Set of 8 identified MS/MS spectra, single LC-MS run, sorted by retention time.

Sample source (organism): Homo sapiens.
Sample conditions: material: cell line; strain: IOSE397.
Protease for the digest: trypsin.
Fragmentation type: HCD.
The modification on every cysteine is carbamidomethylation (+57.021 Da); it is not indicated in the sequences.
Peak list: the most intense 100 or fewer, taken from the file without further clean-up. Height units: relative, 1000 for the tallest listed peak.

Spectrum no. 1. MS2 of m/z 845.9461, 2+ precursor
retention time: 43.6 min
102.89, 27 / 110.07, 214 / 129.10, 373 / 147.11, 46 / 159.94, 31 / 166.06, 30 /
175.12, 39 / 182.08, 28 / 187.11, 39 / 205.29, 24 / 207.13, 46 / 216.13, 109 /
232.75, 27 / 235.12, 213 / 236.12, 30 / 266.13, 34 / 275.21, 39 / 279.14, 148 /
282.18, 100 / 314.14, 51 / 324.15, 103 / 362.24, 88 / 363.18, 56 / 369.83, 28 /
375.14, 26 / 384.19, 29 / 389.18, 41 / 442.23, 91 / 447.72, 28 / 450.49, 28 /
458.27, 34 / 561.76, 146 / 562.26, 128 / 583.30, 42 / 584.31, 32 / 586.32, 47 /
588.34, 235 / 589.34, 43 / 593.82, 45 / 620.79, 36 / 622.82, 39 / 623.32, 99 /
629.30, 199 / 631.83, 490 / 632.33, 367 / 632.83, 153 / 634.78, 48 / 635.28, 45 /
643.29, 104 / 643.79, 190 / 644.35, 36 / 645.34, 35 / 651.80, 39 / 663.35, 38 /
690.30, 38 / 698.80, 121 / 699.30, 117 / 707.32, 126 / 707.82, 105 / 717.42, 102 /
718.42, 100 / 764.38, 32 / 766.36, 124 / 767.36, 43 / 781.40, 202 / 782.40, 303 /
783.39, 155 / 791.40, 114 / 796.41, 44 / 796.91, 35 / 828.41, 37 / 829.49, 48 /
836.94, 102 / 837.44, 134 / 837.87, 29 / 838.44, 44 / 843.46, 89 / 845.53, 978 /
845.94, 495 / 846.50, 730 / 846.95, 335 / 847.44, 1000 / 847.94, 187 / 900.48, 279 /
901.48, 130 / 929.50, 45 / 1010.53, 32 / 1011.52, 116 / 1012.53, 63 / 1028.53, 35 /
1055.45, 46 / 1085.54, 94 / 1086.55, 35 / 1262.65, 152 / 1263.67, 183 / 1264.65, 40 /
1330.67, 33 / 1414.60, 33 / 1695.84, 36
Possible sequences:
1) VSLEPHQGPGTPESKK - 99%
Theoretical neutral mass: 1689.8686 Da | Protein: Nuclear mitotic apparatus protein 1 (NUMA1, Q14980) | Residues whose order the peaks leave open: L3-E4, P9-T11, P12-E13
Peak assignments: imm(H) at 110.07, y1-H2O at 129.10, y1 at 147.11, b2 at 187.11, PH-CO internal at 207.13, SK internal at 216.13, PH internal at 235.12, PH internal M+1 at 236.12, HQ internal at 266.13, y2 at 275.21, b3-H2O at 282.18, PES internal at 314.14, y3 at 362.24, PHQ internal at 363.18, y9-NH3++ at 442.23, y11++ at 583.30, y5 at 588.34, y5 M+1 at 589.34, y12-H2O++ at 622.82, y12-NH3++ at 623.32, y12++ at 631.83, y12++ M+1 at 632.33, y12++ M+2 at 632.83, b6-H2O at 645.34, b6 at 663.35, b15-NH3++ at 764.38, b7 at 791.40, y15++ at 796.41, y15++ M+1 at 796.91, p-H2O++ at 836.94, p-NH3++ at 837.44, y8 at 843.46, p++ at 845.94, y9 at 900.48, y9 M+1 at 901.48, y10-H2O at 1010.53, y10-NH3 at 1011.52, y10-NH3 M+1 at 1012.53, y10 at 1028.53, b11-H2O at 1085.54, b11-H2O M+1 at 1086.55, y12 at 1262.65

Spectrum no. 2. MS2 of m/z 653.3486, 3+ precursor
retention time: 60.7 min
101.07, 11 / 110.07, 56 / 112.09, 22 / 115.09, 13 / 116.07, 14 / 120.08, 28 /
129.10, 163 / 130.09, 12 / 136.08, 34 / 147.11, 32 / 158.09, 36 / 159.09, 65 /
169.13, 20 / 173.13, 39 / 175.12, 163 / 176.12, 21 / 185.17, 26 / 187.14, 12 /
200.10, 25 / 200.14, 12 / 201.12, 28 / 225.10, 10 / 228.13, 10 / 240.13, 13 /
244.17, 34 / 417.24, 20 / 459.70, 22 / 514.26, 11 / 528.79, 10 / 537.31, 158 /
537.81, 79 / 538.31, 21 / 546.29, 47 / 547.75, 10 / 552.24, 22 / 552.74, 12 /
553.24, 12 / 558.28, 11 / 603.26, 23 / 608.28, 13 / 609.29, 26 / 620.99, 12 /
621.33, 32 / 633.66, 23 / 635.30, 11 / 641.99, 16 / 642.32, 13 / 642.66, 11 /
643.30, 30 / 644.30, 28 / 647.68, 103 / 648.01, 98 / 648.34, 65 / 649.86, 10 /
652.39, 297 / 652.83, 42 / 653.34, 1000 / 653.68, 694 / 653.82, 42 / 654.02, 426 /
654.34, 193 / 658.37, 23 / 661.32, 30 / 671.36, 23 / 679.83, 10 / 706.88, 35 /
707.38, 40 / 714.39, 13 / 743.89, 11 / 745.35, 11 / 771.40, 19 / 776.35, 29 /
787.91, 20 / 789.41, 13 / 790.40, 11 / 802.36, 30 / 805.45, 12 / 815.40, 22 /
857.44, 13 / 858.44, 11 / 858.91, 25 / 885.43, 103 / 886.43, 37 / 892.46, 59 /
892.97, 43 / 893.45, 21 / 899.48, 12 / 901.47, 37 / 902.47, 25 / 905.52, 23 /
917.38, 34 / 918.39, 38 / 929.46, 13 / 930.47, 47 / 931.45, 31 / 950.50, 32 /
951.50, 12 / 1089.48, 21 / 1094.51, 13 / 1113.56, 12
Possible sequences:
1) RVEEELEKRKDEIER - 99%
Theoretical neutral mass: 1957.0229 Da | Protein: Arginine and glutamate-rich protein 1 (ARGLU1, Q9NWB6) | Residues whose order the peaks leave open: V2-E4, L6-E7, K8-R9, I13-E14
Peak assignments: imm(R-NH3) at 112.09, b2-NH3++ at 120.08, y1-NH3 at 158.09, y1 at 175.12, y1 M+1 at 176.12, y3 at 417.24, b4 at 514.26, y8-NH3++ at 528.79, y8++ at 537.31, y8++ M+1 at 537.81, y8++ M+2 at 538.31, y4 at 546.29, b5 at 643.30, p-NH3+++ at 647.68, p-NH3+++ M+1 at 648.01, p-NH3+++ M+2 at 648.34, y10-NH3++ at 649.86, y10++ at 658.37, y5 at 661.32, b11++ at 706.88, b11++ M+1 at 707.38, y11-NH3++ at 714.39, b12++ at 771.40, y6 at 789.41, a7 at 857.44, a7 M+1 at 858.44, b7 at 885.43, b7 M+1 at 886.43, b14++ at 892.46, b14++ M+1 at 892.97, y14++ at 901.47

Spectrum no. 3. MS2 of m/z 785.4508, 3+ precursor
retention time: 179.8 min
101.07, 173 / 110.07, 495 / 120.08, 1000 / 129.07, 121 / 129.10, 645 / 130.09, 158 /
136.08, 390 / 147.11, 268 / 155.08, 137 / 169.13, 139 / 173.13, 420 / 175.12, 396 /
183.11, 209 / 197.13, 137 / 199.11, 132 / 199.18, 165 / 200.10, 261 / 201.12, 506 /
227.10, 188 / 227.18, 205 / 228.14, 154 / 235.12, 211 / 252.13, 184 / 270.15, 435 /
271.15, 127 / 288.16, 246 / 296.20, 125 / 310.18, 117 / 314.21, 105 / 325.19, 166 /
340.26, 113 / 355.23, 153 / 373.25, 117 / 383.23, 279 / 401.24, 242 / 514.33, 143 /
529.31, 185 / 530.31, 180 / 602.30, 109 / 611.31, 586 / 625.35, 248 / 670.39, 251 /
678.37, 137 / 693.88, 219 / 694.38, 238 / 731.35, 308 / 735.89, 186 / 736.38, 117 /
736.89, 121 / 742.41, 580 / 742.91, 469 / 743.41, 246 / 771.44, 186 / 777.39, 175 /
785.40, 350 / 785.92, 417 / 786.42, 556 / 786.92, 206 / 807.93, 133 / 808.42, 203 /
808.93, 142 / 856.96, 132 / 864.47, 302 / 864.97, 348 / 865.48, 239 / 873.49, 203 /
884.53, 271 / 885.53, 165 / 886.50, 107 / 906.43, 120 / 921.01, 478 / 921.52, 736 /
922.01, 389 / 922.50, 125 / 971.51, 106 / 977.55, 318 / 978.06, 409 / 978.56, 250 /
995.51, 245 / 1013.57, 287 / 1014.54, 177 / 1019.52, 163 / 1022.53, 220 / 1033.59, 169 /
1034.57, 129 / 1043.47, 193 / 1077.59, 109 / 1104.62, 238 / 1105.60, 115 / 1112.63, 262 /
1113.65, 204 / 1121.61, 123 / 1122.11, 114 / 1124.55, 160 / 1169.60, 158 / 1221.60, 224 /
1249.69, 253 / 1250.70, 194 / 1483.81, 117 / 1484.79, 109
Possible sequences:
1) LSSLIILMPHHVEPLERLEK - 99%
Theoretical neutral mass: 2353.3192 Da | Protein: Serpin H1 (SERPINH1, P50454) | Residues whose order the peaks leave open: L1-S2, P14-E19
Peak assignments: imm(H) at 110.07, y1-H2O at 129.10, y1-NH3 at 130.09, y1 at 147.11, a2 at 173.13, b2-H2O at 183.11, b2 at 201.12, b3-H2O at 270.15, b3-H2O M+1 at 271.15, b3 at 288.16, SLI-H2O internal at 296.20, SLI internal at 314.21, LII internal at 340.26, a4 at 373.25, b4-H2O at 383.23, b4 at 401.24, b5 at 514.33, y10++ at 625.35, y11++ at 693.88, y11++ M+1 at 694.38, y12++ at 742.41, y12++ M+1 at 742.91, y12++ M+2 at 743.41, y13++ at 807.93, y14++ at 864.47, y14++ M+1 at 864.97, y14++ M+2 at 865.48, y7 at 884.53, y7 M+1 at 885.53, y15++ at 921.01, y15++ M+1 at 921.52, y15++ M+2 at 922.01, y16++ at 977.55, y16++ M+1 at 978.06, y16++ M+2 at 978.56, y8 at 1013.57, b19++ at 1104.62, y9 at 1112.63, y10 at 1249.69, y10 M+1 at 1250.70, y12 at 1483.81

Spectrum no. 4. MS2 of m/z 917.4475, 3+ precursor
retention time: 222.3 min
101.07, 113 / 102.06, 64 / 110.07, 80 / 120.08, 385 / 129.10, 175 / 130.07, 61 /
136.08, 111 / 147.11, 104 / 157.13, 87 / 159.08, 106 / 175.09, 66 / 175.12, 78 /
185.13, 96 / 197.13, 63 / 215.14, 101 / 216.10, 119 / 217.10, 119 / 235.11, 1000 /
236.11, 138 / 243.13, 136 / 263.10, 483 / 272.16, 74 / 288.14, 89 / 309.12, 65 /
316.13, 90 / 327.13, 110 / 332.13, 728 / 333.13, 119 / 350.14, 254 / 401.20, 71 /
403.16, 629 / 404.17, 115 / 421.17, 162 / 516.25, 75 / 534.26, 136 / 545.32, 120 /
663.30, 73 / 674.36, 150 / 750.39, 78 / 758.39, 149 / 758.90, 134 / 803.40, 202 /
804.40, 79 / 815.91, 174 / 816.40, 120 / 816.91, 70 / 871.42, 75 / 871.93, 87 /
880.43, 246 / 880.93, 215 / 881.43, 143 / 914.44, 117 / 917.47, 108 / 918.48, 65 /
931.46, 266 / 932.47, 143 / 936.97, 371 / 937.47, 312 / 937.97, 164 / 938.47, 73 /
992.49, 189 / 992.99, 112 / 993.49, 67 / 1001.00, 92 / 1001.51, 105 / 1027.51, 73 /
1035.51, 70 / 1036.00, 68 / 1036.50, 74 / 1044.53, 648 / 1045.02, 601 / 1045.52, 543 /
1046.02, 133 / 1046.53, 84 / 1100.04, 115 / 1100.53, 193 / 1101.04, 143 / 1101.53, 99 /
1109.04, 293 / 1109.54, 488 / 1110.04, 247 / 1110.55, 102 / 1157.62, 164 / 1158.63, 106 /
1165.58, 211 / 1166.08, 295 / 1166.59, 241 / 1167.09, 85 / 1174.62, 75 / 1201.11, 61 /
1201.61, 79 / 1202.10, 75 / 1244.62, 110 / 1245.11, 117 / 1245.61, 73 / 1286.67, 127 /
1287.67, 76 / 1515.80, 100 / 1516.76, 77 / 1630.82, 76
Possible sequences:
1) DFSALESQLQ(deam)DTQELLQEENRQK - 99%
Theoretical neutral mass: 2749.3042 Da | Protein: Myosin-9 (MYH9, P35579) | Residues whose order the peaks leave open: D1-F2, T12-Q13, N20-Q22
Peak assignments: imm(Q) at 101.07, imm(E) at 102.06, imm(F) at 120.08, y1-H2O at 129.10, y1 at 147.11, AL-CO internal at 157.13, SA internal at 159.08, AL internal at 185.13, LE-CO internal at 215.14, SQ internal at 216.10, a2 at 235.11, a2 M+1 at 236.11, LE internal at 243.13, b2 at 263.10, SAL internal at 272.16, b3-H2O at 332.13, b3-H2O M+1 at 333.13, b3 at 350.14, SALE internal at 401.20, b4-H2O at 403.16, b4-H2O M+1 at 404.17, b4 at 421.17, b5-H2O at 516.25, b5 at 534.26, y4 at 545.32, b6 at 663.30, y5 at 674.36, y12++ at 758.39, y12++ M+1 at 758.90, y6 at 803.40, y6 M+1 at 804.40, y13++ at 815.91, y13++ M+1 at 816.40, y13++ M+2 at 816.91, y14-H2O++ at 871.42, y14++ at 880.43, y14++ M+1 at 880.93, y14++ M+2 at 881.43, y7-NH3 at 914.44, y7 at 931.46, y7 M+1 at 932.47, y15++ at 936.97, y15++ M+1 at 937.47, y15++ M+2 at 937.97, y15++ M+3 at 938.47, y16-NH3++ at 992.49, y16-NH3++ M+1 at 992.99, y16-NH3++ M+2 at 993.49, y16++ at 1001.00, y16++ M+1 at 1001.51, y17-H2O++ at 1035.51, y17-NH3++ at 1036.00, y17-NH3++ M+1 at 1036.50, y18-H2O++ at 1100.04, y18-NH3++ at 1100.53, y18-NH3++ M+1 at 1101.04, y18-NH3++ M+2 at 1101.53, y18++ at 1109.04, y18++ M+1 at 1109.54, y18++ M+2 at 1110.04, y18++ M+3 at 1110.55, y9 at 1157.62, y9 M+1 at 1158.63, y19++ at 1165.58, y19++ M+1 at 1166.08, y19++ M+2 at 1166.59, y19++ M+3 at 1167.09, y20++ at 1201.11, y20++ M+1 at 1201.61, y21++ at 1244.62, y21++ M+1 at 1245.11, y21++ M+2 at 1245.61, y10 at 1286.67, y10 M+1 at 1287.67, y12 at 1515.80, y13 at 1630.82

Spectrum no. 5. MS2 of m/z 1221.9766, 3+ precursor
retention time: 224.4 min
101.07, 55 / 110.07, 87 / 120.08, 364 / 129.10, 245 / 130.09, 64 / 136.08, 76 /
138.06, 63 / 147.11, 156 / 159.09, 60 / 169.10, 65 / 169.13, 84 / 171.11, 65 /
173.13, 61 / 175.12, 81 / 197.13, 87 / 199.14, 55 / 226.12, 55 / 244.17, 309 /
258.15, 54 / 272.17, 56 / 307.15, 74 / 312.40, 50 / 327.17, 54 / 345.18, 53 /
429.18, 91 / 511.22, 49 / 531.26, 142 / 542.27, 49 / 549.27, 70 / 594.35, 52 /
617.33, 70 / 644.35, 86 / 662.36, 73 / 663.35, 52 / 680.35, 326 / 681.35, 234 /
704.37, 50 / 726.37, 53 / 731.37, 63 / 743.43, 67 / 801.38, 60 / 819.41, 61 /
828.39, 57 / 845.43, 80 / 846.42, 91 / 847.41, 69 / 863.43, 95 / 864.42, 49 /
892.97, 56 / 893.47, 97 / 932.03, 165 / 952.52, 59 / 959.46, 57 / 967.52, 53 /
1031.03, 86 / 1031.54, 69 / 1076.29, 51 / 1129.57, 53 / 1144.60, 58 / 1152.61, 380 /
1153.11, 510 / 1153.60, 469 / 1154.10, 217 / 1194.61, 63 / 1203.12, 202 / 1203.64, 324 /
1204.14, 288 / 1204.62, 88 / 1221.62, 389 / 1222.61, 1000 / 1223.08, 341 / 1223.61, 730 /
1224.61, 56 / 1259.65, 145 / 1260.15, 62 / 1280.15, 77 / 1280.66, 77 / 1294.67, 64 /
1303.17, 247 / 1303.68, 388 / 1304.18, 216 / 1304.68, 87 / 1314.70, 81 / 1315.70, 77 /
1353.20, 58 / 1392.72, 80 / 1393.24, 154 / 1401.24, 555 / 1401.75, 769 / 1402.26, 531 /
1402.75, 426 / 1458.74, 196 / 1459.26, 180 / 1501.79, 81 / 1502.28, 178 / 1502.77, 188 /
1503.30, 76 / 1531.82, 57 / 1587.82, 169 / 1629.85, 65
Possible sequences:
1) FGLSSGLSNPVSLTPFQFGVSNLGQEEKKEELPK - 90%
Theoretical neutral mass: 3662.8832 Da | Protein: Nuclear pore complex protein Nup153 (NUP153, P49790) | Residues whose order the peaks leave open: F1-G6, S8-N9, P10-V11, S12-L13, P15-F18, G19-L23, G24-K28, K29-L32
Peak assignments: imm(Q) at 101.07, imm(F) at 120.08, y1-H2O at 129.10, y1-NH3 at 130.09, y1 at 147.11, PV-CO internal at 169.13, GL internal at 171.11, PV internal at 197.13, y2 at 244.17, EK internal at 258.15, GLSS internal at 345.18, b6-H2O at 531.26, b6 at 549.27, b7-H2O at 644.35, b7 at 662.36, b8-H2O at 731.37, y6 at 743.43, b9-H2O at 845.43, b9-NH3 at 846.42, b9-NH3 M+1 at 847.41, b9 at 863.43, y16++ at 892.97, y16++ M+1 at 893.47, b12-NH3 at 1129.57, y20++ at 1152.61, y20++ M+1 at 1153.11, y20++ M+2 at 1153.60, y20++ M+3 at 1154.10, y21-NH3++ at 1194.61, y21++ at 1203.12, b13 at 1259.65, y23-NH3++ at 1294.67, y23++ at 1303.17, y23++ M+1 at 1303.68, y23++ M+2 at 1304.18, y23++ M+3 at 1304.68, y11 at 1314.70, y11 M+1 at 1315.70, y25-NH3++ at 1392.72, y25++ at 1401.24, y25++ M+1 at 1401.75, y25++ M+2 at 1402.26, y27++ at 1501.79, b16-NH3 at 1587.82

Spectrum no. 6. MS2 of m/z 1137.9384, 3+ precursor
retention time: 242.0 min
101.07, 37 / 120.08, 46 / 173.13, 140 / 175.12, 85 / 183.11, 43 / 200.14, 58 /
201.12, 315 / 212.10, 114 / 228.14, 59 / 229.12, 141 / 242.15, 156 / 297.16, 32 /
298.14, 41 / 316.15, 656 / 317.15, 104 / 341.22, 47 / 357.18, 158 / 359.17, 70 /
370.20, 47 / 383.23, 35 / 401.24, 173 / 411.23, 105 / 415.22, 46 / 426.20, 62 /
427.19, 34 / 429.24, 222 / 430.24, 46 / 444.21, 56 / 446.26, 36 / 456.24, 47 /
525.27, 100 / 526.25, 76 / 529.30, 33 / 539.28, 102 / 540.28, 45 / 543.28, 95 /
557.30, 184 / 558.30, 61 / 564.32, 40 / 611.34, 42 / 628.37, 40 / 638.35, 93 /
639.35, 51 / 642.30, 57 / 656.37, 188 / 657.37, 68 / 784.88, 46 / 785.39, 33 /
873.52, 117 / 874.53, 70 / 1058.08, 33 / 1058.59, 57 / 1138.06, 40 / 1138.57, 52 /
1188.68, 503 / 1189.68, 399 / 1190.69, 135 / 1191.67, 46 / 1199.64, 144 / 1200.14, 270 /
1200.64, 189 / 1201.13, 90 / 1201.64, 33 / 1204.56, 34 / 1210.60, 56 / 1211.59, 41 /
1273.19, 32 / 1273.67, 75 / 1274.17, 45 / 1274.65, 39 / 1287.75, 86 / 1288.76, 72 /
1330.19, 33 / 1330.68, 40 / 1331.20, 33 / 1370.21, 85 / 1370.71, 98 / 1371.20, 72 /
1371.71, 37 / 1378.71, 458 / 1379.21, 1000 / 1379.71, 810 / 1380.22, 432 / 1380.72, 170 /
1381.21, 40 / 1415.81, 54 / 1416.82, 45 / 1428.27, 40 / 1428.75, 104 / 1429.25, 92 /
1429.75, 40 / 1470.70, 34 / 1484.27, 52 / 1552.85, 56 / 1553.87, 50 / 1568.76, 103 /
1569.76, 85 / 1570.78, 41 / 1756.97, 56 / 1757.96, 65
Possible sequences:
1) SLDIQVPNFPADETKGFHQVPFAPIVFIER - 99%
Theoretical neutral mass: 3410.7663 Da | Protein: Glutamine--tRNA ligase (QARS1, P47897) | Residues whose order the peaks leave open: S1-L2, N8-F9, P10-D12, E13-K15, G16-F17, P21-A23, P24-V26, F27-E29
Peak assignments: imm(Q) at 101.07, imm(F) at 120.08, a2 at 173.13, y1 at 175.12, b2-H2O at 183.11, QV-CO internal at 200.14, b2 at 201.12, PN internal at 212.10, QV internal at 228.14, LD internal at 229.12, IQ internal at 242.15, b3-H2O at 298.14, b3 at 316.15, b3 M+1 at 317.15, IQV internal at 341.22, DIQ internal at 357.18, PNF internal at 359.17, a4 at 401.24, b4-H2O at 411.23, b4 at 429.24, b4 M+1 at 430.24, DIQV internal at 456.24, a5 at 529.30, b5-H2O at 539.28, b5-H2O M+1 at 540.28, b5 at 557.30, b5 M+1 at 558.30, y4 at 564.32, a6 at 628.37, b6-H2O at 638.35, b6 at 656.37, b6 M+1 at 657.37, y7 at 873.52, y7 M+1 at 874.53, y18++ at 1058.08, y18++ M+1 at 1058.59, y10 at 1188.68, y10 M+1 at 1189.68, y10 M+2 at 1190.69, y21++ at 1199.64, y21++ M+1 at 1200.14, y21++ M+2 at 1200.64, y21++ M+3 at 1201.13, y11 at 1287.75, y11 M+1 at 1288.76, y23++ at 1330.19, y24-NH3++ at 1370.21, y24-NH3++ M+1 at 1370.71, y24++ at 1378.71, y24++ M+1 at 1379.21, y24++ M+2 at 1379.71, y24++ M+3 at 1380.22, y12 at 1415.81, y12 M+1 at 1416.82, y25++ at 1428.27, y13 at 1552.85, y15 at 1756.97, y15 M+1 at 1757.96

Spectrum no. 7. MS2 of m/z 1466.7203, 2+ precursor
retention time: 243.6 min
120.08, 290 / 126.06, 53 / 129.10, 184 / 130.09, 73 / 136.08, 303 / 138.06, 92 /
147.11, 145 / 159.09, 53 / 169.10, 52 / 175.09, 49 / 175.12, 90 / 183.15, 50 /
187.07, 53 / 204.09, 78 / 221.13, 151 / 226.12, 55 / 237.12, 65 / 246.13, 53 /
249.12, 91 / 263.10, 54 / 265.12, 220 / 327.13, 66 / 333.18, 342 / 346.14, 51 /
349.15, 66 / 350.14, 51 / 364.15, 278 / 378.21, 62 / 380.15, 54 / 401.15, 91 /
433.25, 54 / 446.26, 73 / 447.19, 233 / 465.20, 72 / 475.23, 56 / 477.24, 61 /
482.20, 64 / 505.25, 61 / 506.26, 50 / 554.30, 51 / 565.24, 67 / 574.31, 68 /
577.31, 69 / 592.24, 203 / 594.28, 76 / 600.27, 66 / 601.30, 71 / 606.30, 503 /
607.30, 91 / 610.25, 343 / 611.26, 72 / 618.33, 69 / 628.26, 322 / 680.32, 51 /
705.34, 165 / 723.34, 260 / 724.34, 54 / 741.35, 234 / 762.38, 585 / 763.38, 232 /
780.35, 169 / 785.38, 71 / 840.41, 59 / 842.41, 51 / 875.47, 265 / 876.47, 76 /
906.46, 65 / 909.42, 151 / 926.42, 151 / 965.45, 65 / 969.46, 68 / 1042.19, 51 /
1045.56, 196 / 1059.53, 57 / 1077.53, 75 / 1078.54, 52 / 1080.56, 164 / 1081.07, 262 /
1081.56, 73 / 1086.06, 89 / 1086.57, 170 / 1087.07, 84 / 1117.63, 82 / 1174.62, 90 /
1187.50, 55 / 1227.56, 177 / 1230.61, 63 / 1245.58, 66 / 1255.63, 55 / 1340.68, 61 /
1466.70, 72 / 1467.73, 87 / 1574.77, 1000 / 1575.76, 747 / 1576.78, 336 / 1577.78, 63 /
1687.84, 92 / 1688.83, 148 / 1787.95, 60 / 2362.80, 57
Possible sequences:
1) TFDTYIGQGYVIPGMDEGLLGVCIGEK - 99%
Theoretical neutral mass: 2931.4034 Da | Protein: Peptidyl-prolyl cis-trans isomerase FKBP9 (FKBP9, O95302) | Residues whose order the peaks leave open: T1-F2, G7-Q8, G9-V11, P13-D16, G18-L19, G21-V22, G25-E26
Peak assignments: imm(F) at 120.08, y1-H2O at 129.10, y1-NH3 at 130.09, imm(Y) at 136.08, y1 at 147.11, EG internal at 187.07, a2 at 221.13, TY-CO internal at 237.12, b2 at 249.12, FD internal at 263.10, TY internal at 265.12, y3 at 333.18, b3-H2O at 346.14, QGY internal at 349.15, b3 at 364.15, DTY internal at 380.15, PGMD internal at 401.15, GYVI internal at 433.25, y4 at 446.26, b4-H2O at 447.19, b4 at 465.20, a5 at 600.27, y5 at 606.30, y5 M+1 at 607.30, b5-H2O at 610.25, b5-H2O M+1 at 611.26, b5 at 628.26, b6-H2O at 723.34, b6-H2O M+1 at 724.34, b6 at 741.35, y7 at 762.38, y7 M+1 at 763.38, b7-H2O at 780.35, y8 at 875.47, y8 M+1 at 876.47, b8-NH3 at 909.42, b8 at 926.42, b9-H2O at 965.45, y10 at 1045.56, y20-NH3++ at 1059.53, y11 at 1174.62, b11-H2O at 1227.56, b11 at 1245.58, b12-H2O at 1340.68, y15 at 1574.77, y15 M+1 at 1575.76, y15 M+2 at 1576.78, y15 M+3 at 1577.78, y16 at 1687.84

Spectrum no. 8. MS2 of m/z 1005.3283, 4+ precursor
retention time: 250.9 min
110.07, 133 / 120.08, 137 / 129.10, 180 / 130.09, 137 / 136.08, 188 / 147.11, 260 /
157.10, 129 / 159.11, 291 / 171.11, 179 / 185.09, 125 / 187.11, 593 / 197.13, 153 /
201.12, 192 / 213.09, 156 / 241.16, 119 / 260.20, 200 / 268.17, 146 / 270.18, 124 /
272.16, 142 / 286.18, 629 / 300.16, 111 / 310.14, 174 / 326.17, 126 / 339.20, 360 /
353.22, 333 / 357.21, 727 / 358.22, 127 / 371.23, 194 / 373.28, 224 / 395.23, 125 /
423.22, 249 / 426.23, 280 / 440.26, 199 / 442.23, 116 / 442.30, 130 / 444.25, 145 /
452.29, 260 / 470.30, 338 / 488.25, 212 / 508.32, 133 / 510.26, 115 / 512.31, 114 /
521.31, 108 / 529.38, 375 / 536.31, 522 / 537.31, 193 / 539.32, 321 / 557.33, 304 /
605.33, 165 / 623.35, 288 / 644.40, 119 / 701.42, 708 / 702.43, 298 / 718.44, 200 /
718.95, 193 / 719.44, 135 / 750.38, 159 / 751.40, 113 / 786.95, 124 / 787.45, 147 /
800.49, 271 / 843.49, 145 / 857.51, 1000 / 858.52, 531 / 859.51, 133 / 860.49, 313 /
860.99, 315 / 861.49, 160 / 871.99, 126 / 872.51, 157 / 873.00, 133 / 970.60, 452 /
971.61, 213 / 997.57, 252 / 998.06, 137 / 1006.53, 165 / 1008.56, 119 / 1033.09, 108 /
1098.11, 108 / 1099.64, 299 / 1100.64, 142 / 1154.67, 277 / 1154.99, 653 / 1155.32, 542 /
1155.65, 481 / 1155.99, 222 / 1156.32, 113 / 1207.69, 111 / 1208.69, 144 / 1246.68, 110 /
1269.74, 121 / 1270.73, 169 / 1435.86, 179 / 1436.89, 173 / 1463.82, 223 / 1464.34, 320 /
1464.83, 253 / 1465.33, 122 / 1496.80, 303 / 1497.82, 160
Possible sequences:
1) SVVALSPPDLLPVLYLSLNHLGPPQQGLELGVGDGVLLK - 98%
Theoretical neutral mass: 4017.2554 Da | Protein: DNA ligase 1 (LIG1, P18858) | Residues whose order the peaks leave open: S1-V2, P7-L11, P12-G22, P23-Q26, G27-L28, G35-V36
Peak assignments: imm(H) at 110.07, y1-H2O at 129.10, y1-NH3 at 130.09, imm(Y) at 136.08, y1 at 147.11, GV internal at 157.10, a2 at 159.11, VA internal at 171.11, SP internal at 185.09, b2 at 187.11, PV internal at 197.13, LS internal at 201.12, PD internal at 213.09, y2 at 260.20, b3-H2O at 268.17, VVA internal at 270.18, ALS internal at 272.16, b3 at 286.18, GLE internal at 300.16, PPD internal at 310.14, PDL internal at 326.17, b4-H2O at 339.20, b4 at 357.21, b4 M+1 at 358.22, VALS internal at 371.23, y3 at 373.28, LSPP internal at 395.23, PPDL internal at 423.22, a5 at 442.30, b5-H2O at 452.29, b5 at 470.30, y5 at 529.38, PPDLL internal at 536.31, PPDLL internal M+1 at 537.31, b6-H2O at 539.32, b6 at 557.33, y6 at 644.40, y7 at 701.42, y7 M+1 at 702.43, y8 at 800.49, y9 at 857.51, y9 M+1 at 858.52, y17++ at 860.49, y10 at 970.60, y10 M+1 at 971.61, y11 at 1099.64, y11 M+1 at 1100.64, y13 at 1269.74, y28++ at 1463.82